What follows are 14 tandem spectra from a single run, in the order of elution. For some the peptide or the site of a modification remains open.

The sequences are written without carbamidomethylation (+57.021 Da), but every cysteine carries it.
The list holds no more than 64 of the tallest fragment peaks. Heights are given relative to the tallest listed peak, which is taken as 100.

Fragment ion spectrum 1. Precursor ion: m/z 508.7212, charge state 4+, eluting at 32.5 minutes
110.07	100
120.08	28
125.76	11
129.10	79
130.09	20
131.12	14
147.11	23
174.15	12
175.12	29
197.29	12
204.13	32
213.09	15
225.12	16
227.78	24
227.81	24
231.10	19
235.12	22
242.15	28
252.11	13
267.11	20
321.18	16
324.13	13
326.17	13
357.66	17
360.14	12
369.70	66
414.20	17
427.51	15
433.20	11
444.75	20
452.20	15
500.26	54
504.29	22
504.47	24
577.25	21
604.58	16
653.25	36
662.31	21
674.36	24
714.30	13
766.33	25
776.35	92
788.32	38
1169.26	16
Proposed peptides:
- EGHHEEGGKEDLHEEDGK | 90%
Formula: C82H122N26O35; Error: -0.4 ppm; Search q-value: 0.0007
Ion assignments: 147.11 is y1 +K | 204.13 is y2 +G | 577.25 is y5 +EED | 714.30 is y6 +H | 357.66 is y6++ | 414.20 is y7++ +L | 324.13 is b3 +EGH | 231.10 is b4++ +H | 360.14 is b6++ +EE | 129.10 is y1-H2O | 130.09 is y1-NH3 | 504.47 is precursor-NH3++++ | 110.07 is Imm-H

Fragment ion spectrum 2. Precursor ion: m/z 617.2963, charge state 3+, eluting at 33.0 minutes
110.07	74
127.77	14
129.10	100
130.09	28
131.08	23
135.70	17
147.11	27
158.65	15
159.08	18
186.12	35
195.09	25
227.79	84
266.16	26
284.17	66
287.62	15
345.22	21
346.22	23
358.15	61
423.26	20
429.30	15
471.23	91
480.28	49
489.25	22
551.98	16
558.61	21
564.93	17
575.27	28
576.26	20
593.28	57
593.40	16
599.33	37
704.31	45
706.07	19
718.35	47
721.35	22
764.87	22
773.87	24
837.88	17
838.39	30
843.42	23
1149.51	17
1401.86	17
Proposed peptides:
- ASQQGKTEEGLQGHDHK | 90%
Formula: C75H120N26O29; Error: -2.4 ppm; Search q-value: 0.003
Ion assignments: 147.11 is y1 +K | 284.17 is y2 +H | 593.28 is y5 +GHD | 721.35 is y6 +Q | 575.27 is y10++ | 718.35 is y13++ +GKT | 159.08 is b2 +AS | 129.10 is y1-H2O | 130.09 is y1-NH3 | 266.16 is y2-H2O | 576.26 is y5-NH3 | 704.31 is y6-NH3 | 773.87 is y14-NH3++ | 131.08 is a2 | 110.07 is Imm-H

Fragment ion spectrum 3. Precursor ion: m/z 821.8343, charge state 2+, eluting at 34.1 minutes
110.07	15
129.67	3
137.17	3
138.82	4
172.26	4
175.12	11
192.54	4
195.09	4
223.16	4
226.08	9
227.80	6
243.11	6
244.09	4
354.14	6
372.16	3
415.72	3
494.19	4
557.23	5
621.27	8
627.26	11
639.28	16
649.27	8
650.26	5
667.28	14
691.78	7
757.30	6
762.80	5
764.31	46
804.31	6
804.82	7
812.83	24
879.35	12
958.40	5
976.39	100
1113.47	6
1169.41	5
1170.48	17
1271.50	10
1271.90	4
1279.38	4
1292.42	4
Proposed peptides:
- ENQTGHPDHCYER | 99%
Formula: C66H95N23O25S; Error: -3.0 ppm; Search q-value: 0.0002
Ion assignments: 175.12 is y1 +R | 627.26 is y4 +CYE | 764.31 is y5 +H | 976.39 is y7 +PD | 1113.47 is y8 +H | 557.23 is y8++ | 1170.48 is y9 +G | 1271.50 is y10 +T | 757.30 is y12++ +NQ | 244.09 is b2 +EN | 667.28 is b6 | 879.35 is b8 +PD | 958.40 is y7-H2O | 691.78 is y11-NH3++ | 226.08 is b2-H2O | 354.14 is b3-H2O | 649.27 is b6-H2O | 650.26 is b6-NH3 | 639.28 is a6 | 812.83 is precursor-H2O++ | 195.09 is GH internal | 243.11 is NQ internal | 110.07 is Imm-H

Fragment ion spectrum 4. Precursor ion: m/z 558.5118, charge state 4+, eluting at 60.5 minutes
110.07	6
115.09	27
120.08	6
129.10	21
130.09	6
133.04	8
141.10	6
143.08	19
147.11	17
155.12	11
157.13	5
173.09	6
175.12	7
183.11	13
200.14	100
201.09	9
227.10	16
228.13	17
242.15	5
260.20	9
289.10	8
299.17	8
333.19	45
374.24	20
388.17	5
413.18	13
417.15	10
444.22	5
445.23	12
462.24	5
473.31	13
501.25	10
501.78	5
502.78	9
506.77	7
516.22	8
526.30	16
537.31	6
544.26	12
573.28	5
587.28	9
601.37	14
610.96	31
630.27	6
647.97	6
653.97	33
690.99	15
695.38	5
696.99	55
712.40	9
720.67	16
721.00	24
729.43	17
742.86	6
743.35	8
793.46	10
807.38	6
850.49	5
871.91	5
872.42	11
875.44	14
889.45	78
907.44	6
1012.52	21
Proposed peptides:
- AAEEAEEAREQAEREAAQSR | 90%
Formula: C87H143N31O38; Error: -1.3 ppm; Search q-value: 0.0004
Ion assignments: 175.12 is y1 +R | 573.28 is y10++ | 501.25 is y13+++ +ARE | 544.26 is y14+++ +E | 587.28 is y15+++ +E | 610.96 is y16+++ +A | 653.97 is y17+++ +E | 696.99 is y18+++ +E | 720.67 is y19+++ +A | 143.08 is b2 +AA | 444.22 is y4-NH3 | 742.86 is y13-NH3++ | 807.38 is y14-NH3++ | 871.91 is y15-NH3++ | 115.09 is a2 | 721.00 is y19+++ 13C
Further peaks fit a co-eluting peptide: NICQQVNIK, charge 2, m/z 558.79; its peaks: 147.11 is y1 | 228.13 is b2 | 260.20 is y2 | 374.24 is y3 | 388.17 is b3 | 473.31 is y4 | 516.22 is b4 | 601.37 is y5 | 729.43 is y6 | 743.35 is b6 | 889.45 is y7

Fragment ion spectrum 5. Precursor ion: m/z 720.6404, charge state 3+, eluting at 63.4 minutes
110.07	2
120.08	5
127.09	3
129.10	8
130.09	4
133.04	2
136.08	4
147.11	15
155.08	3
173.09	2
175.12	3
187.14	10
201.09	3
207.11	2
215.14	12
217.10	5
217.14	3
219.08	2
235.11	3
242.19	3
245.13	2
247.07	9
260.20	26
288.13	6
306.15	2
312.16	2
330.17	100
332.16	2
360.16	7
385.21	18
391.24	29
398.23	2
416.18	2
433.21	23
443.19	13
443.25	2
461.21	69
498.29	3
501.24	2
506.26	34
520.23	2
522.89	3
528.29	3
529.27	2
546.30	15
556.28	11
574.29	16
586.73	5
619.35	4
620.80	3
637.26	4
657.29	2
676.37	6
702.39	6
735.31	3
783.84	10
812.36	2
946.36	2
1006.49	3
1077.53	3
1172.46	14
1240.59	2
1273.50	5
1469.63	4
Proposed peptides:
- FSAACGPPVTPECEHCGQR | 90%
Formula: C88H134N28O30S3; Error: +0.5 ppm; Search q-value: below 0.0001
Ion assignments: 175.12 is y1 +R | 520.23 is y4 +CGQ | 657.29 is y5 +H | 946.36 is y7 +CE | 1172.46 is y9 +PE | 586.73 is y9++ | 1273.50 is y10 +T | 637.26 is y10++ | 1469.63 is y12 +PV | 735.31 is y12++ | 783.84 is y13++ +P | 812.36 is y14++ +G | 235.11 is b2 +FS | 306.15 is b3 +A | 217.10 is b2-H2O | 288.13 is b3-H2O | 207.11 is a2 | 110.07 is Imm-H | 120.08 is Imm-F | 133.04 is Imm-C(cam)

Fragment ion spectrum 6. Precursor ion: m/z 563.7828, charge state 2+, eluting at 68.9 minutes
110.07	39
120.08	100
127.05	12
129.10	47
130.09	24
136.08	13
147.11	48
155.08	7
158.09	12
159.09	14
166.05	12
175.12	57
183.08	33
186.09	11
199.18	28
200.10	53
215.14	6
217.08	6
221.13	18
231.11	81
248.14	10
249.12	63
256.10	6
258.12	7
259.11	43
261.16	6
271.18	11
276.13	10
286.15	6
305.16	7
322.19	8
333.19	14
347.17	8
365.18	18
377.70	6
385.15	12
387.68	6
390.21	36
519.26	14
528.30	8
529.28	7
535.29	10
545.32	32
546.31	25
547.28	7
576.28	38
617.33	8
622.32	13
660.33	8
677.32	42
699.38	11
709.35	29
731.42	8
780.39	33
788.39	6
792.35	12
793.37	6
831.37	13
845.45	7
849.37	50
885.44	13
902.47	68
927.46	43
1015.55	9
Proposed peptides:
- AQFASSGLSMK | 99%
Formula: C48H79N13O16S; Error: +2.0 ppm; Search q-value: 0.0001
Ion assignments: 147.11 is y1 +K | 365.18 is y3 +SM | 535.29 is y5 +GL | 622.32 is y6 +S | 709.35 is y7 +S | 780.39 is y8 +A | 927.46 is y9 +F | 200.10 is b2 +AQ | 347.17 is b3 +F | 129.10 is y1-H2O | 130.09 is y1-NH3 | 519.26 is y10-H2O++ | 183.08 is b2-NH3 | 120.08 is Imm-F
Further peaks fit a co-eluting peptide: EFGDTGEGWK, charge 2, m/z 563.24; its peaks: 333.19 is y2 | 390.21 is y3 | 576.28 is y5 | 677.32 is y6 | 792.35 is y7 | 849.37 is y8

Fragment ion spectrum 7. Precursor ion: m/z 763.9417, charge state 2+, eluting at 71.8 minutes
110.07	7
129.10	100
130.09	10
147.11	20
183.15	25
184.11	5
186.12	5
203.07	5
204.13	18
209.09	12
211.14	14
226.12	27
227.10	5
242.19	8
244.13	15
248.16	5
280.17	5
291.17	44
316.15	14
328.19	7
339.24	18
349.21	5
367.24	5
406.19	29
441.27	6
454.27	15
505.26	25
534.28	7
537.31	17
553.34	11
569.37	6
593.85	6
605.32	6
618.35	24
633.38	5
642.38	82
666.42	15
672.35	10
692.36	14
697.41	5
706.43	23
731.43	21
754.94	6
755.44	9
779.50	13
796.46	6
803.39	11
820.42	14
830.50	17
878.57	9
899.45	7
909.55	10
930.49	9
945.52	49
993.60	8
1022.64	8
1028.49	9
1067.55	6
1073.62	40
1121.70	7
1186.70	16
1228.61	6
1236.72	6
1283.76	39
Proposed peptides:
- DKPLKDVIIVDSGK | 99%
Formula: C68H119N17O22; Error: -1.8 ppm; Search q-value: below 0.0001
Ion assignments: 147.11 is y1 +K | 204.13 is y2 +G | 291.17 is y3 +S | 406.19 is y4 +D | 505.26 is y5 +V | 618.35 is y6 +I | 731.43 is y7 +I | 830.50 is y8 +V | 945.52 is y9 +D | 1073.62 is y10 +K | 537.31 is y10++ | 1186.70 is y11 +L | 593.85 is y11++ | 1283.76 is y12 +P | 642.38 is y12++ | 706.43 is y13++ +K | 244.13 is b2 +DK | 454.27 is b4 +PL | 796.46 is b7 +KDV | 909.55 is b8 +I | 1121.70 is b10 +IV | 1236.72 is b11 +D | 129.10 is y1-H2O | 130.09 is y1-NH3 | 186.12 is y2-H2O | 633.38 is y12-H2O++ | 226.12 is b2-H2O | 227.10 is b2-NH3 | 754.94 is precursor-H2O++ | 183.15 is PL-CO internal | 211.14 is PL internal | 242.19 is LK internal | 328.19 is DVI internal | 339.24 is KPL internal | 441.27 is DVII internal | 553.34 is PLKDV internal | 666.42 is PLKDVI internal | 755.44 is precursor-H2O++ 13C
Further peaks fit a co-eluting peptide: SDILKDPPSEANSIQSANATTK, charge 3, m/z 763.05; its peaks: 203.07 is b2 | 248.16 is y2 | 316.15 is b3 | 349.21 is y3 | 605.32 is y6 | 672.35 is b6 | 692.36 is y7 | 820.42 is y8

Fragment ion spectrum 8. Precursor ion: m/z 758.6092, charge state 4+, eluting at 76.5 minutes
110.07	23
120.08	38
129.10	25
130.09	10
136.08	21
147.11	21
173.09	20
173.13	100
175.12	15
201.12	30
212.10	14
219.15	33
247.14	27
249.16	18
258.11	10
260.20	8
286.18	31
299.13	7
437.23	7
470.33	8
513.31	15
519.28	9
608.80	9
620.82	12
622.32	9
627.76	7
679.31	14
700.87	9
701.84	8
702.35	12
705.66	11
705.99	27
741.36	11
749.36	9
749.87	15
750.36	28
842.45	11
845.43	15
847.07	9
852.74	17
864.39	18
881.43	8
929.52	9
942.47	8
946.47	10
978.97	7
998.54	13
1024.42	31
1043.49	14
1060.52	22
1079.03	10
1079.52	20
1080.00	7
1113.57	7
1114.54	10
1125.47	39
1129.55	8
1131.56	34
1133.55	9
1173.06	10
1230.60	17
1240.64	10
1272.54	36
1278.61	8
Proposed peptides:
- TVSSTPNSTAEEEAHDLTEHHNSSPLLK | 90%
Formula: C126H199N37O50; Error: -3.0 ppm; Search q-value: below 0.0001
Ion assignments: 147.11 is y1 +K | 260.20 is y2 +L | 470.33 is y4 +PL | 978.97 is y17++ | 1043.49 is y18++ +E | 1079.03 is y19++ +A | 1129.55 is y20++ +T | 1173.06 is y21++ +S | 1278.61 is y23++ +PN | 852.74 is y23+++ | 201.12 is b2 +TV | 129.10 is y1-H2O | 130.09 is y1-NH3 | 1272.54 is b24-H2O++ | 173.13 is a2 | 299.13 is PNS internal | 110.07 is Imm-H | 1079.52 is y19++ 13C

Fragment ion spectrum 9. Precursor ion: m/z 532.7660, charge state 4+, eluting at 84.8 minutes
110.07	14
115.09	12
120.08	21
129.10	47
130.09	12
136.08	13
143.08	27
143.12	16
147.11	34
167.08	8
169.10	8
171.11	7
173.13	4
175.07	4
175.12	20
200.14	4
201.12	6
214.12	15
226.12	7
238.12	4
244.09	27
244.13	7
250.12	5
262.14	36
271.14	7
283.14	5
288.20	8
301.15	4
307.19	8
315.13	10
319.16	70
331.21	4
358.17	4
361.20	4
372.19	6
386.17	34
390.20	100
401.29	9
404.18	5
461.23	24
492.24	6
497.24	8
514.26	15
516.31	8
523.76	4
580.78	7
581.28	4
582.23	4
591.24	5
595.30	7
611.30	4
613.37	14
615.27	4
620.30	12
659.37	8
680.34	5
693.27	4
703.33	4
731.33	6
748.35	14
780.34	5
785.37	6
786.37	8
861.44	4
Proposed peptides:
- AVFKFDSNHNPEEPDIIR | 90%
Formula: C95H142N26O30; Error: -1.7 ppm; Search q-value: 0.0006
Ion assignments: 175.12 is y1 +R | 288.20 is y2 +I | 401.29 is y3 +I | 516.31 is y4 +D | 613.37 is y5 +P | 307.19 is y5++ | 171.11 is b2 +AV | 580.78 is b10++ | 620.30 is b11-H2O++ | 143.12 is a2 | 110.07 is Imm-H | 120.08 is Imm-F

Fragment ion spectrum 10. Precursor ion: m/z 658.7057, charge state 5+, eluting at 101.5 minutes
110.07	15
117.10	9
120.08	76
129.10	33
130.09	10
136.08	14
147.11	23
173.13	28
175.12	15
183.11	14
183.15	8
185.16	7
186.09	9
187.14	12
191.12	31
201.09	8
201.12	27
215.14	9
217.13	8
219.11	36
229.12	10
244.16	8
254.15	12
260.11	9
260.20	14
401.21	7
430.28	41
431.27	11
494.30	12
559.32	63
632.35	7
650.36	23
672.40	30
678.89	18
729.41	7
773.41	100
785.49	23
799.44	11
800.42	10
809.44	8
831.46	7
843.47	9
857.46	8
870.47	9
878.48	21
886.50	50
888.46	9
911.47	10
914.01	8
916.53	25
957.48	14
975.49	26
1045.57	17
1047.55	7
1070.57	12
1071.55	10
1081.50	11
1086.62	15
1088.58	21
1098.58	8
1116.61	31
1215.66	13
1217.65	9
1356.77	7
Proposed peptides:
- KTLVLDCHYPEDEIGHEDEAESDIFSIK | 60%
Ion assignments: 147.11 is y1 +K | 260.20 is y2 +I | 494.30 is y4 +FS | 809.44 is y7 +SDI | 129.10 is y1-H2O | 130.09 is y1-NH3 | 110.07 is Imm-H | 120.08 is Imm-F | 136.08 is Imm-Y
Further peaks fit a co-eluting peptide: FAANINKESIIDVEGVVR, charge 3, m/z 658.69; its peaks: 175.12 is y1 | 219.11 is b2 | 430.28 is y4 | 559.32 is y5 | 773.41 is y7 | 886.50 is y8 | 888.46 is b8 | 975.49 is b9 | 1086.62 is y10 | 1088.58 is b10 | 1215.66 is y11

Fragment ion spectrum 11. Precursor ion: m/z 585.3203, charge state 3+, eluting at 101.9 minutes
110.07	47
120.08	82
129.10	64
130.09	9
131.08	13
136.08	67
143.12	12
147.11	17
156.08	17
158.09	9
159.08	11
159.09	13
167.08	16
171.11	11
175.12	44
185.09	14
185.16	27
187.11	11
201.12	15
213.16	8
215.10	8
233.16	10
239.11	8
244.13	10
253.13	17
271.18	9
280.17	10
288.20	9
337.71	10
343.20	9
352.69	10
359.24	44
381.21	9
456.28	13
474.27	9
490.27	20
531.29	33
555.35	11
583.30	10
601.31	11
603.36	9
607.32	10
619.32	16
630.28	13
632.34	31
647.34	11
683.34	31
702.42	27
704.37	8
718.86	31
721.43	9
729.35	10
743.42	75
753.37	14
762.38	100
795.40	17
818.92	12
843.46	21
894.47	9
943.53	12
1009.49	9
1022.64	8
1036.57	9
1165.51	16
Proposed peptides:
- HTPPSVVSDLFADIKK | 90%
Formula: C80H128N20O24; Error: -1.1 ppm; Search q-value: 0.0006
Ion assignments: 147.11 is y1 +K | 721.43 is y6 | 1036.57 is y9 +SDL | 239.11 is b2 +HT | 619.32 is b6 | 129.10 is y1-H2O | 130.09 is y1-NH3 | 601.31 is b6-H2O | 110.07 is Imm-H | 120.08 is Imm-F

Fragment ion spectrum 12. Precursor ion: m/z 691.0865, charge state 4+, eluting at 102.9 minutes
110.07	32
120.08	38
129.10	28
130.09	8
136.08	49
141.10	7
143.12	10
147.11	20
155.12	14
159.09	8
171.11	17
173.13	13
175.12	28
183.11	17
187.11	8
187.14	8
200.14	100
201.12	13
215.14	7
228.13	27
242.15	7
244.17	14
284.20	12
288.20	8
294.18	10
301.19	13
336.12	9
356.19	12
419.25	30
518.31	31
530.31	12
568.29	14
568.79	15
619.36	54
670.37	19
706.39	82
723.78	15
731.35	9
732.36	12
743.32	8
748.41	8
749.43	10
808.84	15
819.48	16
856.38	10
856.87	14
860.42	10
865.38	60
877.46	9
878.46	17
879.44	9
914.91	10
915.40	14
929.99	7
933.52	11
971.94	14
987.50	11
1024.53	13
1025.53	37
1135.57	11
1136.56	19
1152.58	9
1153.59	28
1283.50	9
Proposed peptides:
- LGLYTNTEHHSMTEDVNLSTVMLR | 90%
Formula: C117H189N33O40S2; Error: -1.5 ppm; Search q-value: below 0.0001
Ion assignments: 175.12 is y1 +R | 288.20 is y2 +L | 419.25 is y3 +M | 518.31 is y4 +V | 619.36 is y5 +T | 706.39 is y6 +S | 819.48 is y7 +L | 933.52 is y8 +N | 171.11 is b2 +LG | 284.20 is b3 +L | 865.38 is b15++ | 914.91 is b16++ +V | 971.94 is b17++ +N | 856.38 is b15-H2O++ | 856.87 is b15-NH3++ | 143.12 is a2 | 173.13 is LS-CO internal | 183.11 is LS-H2O internal | 200.14 is NL-CO internal | 201.12 is LS internal | 228.13 is NL internal | 110.07 is Imm-H | 136.08 is Imm-Y

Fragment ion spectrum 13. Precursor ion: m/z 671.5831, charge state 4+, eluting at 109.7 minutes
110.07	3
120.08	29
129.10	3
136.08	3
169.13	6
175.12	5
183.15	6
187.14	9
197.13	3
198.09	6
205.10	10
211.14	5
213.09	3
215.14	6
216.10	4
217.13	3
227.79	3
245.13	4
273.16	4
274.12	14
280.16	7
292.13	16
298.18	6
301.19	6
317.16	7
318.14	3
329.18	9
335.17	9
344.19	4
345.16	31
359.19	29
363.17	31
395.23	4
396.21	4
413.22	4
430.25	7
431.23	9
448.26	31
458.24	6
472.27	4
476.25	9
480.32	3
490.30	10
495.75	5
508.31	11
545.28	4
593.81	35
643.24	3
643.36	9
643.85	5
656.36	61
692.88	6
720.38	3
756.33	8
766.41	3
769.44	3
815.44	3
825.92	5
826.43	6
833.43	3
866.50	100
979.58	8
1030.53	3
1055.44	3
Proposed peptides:
- FNDEHIPDSPFVVPVASLSDDARR | 90%
Formula: C118H179N33O39; Error: -0.2 ppm; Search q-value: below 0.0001
Ion assignments: 175.12 is y1 +R | 495.75 is y9++ | 545.28 is y10++ +V | 593.81 is y11++ +P | 396.21 is y11+++ | 643.36 is y12++ +V | 692.88 is y13++ +V | 766.41 is y14++ +F | 643.24 is b5 | 756.33 is b6 +I | 1055.44 is b9 +PDS | 110.07 is Imm-H | 120.08 is Imm-F
Further peaks fit a co-eluting peptide: FGSAIPIPSLPDK, charge 2, m/z 671.37; its peaks: 205.10 is b2 | 292.13 is b3 | 359.19 is y3 | 363.17 is b4 | 472.27 is y4 | 476.25 is b5 | 656.36 is y6 | 769.44 is y7 | 866.50 is y8 | 979.58 is y9

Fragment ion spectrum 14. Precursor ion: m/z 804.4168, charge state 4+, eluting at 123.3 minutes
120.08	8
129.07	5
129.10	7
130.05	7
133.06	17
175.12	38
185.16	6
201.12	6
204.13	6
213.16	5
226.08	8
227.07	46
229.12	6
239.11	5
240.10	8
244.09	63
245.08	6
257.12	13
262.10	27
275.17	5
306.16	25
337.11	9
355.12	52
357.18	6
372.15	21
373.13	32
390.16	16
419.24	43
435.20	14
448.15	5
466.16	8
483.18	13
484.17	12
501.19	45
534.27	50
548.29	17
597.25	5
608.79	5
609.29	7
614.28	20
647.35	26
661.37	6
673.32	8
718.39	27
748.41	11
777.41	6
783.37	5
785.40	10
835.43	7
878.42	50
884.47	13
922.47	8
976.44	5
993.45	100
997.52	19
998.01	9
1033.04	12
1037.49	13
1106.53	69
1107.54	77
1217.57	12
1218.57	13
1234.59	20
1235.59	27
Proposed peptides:
- VLEKDAEVIVDWRPLDDALDSSSILCAGK | 90%
Formula: C140H228N36O48S; Error: +4.8 ppm; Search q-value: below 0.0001
Ion assignments: 204.13 is y2 +GK | 275.17 is y3 +A | 435.20 is y4 +C | 548.29 is y5 +L | 661.37 is y6 +I | 748.41 is y7 +S | 835.43 is y8 +S | 922.47 is y9 +S | 1037.49 is y10 +D | 213.16 is b2 +VL | 785.40 is b7 | 884.47 is b8 +V | 777.41 is b13++ | 997.52 is b17++ | 1033.04 is b18++ +A | 129.10 is y1-H2O | 185.16 is a2

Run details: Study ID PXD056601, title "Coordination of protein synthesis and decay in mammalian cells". Taxon: Mus musculus. Digestion: trypsin. Instrument: Orbitrap Exploris 480, HCD.